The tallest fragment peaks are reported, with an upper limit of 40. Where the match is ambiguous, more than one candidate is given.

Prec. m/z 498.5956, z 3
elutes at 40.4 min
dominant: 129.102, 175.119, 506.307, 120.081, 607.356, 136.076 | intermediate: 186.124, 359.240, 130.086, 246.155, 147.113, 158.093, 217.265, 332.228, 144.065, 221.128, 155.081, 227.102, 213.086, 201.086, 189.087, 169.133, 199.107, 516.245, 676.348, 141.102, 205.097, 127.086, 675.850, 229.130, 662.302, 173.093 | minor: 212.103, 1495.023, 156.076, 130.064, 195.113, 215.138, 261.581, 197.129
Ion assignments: 175.12: y1; 506.31: y4; 120.08: immonium F; 607.36: y5; 359.24: y3; 246.16: y2; 158.09: y1-NH3; 144.07: b1; 213.09: b2-H2O; 516.25: b4; 676.35: y11++ 13C; 675.85: y11++; 229.13: y2-NH3
Match: [Acetyl]-TSERENKTFLAR - very high, 99%
Elemental formula: C63H104N20O22
Monoisotopic mass: 1492.7634 Da
Bonds covered: 7 of 11
Measured neutral mass: 1492.765 Da

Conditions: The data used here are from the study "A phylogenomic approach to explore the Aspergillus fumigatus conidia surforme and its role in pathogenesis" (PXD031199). Sample conditions: material: conidial surface peptides (trypsin shaving); medium: potato dextrose agar. The digesting enzyme was trypsin. Source instrument: Q Exactive HF.